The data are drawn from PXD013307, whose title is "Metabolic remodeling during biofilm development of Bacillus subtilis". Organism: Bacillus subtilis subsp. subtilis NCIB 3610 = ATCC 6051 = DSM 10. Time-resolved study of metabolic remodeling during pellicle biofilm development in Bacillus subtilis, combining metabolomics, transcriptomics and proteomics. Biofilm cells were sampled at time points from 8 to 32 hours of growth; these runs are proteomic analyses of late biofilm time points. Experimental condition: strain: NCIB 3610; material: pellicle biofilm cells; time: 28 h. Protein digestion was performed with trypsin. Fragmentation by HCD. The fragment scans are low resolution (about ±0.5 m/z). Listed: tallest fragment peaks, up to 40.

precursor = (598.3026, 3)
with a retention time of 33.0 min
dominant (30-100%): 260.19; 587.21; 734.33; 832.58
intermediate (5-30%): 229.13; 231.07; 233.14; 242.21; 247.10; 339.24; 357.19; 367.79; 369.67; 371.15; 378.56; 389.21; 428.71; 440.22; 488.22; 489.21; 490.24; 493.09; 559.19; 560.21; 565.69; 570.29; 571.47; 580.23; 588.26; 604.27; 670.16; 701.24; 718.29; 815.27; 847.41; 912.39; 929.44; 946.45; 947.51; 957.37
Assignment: KIDMVM[Oxidation]INNNNTELK
P(correct): 95%
Mods: oxidation on M6
Calculated mass: 1791.8859 Da
Mass error: +0.0 ppm
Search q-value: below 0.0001
Organism: Bacillus subtilis
Precursor neutral mass: 1791.886 Da
Peak labels:
242.21: b2 or y2-H2O
260.19: y2
339.24: b3-H2O
357.19: b3
367.79: b6^2+
389.21: y3
488.22: b4
489.21: b4 isotope
490.24: y4
570.29: b5-NH3
587.21: b5
588.26: b5 isotope
604.27: y5
718.29: y6
734.33: b6
832.58: y14^2+ or y7
847.41: b7
929.44: y8-NH3
946.45: y8
947.51: y8 isotope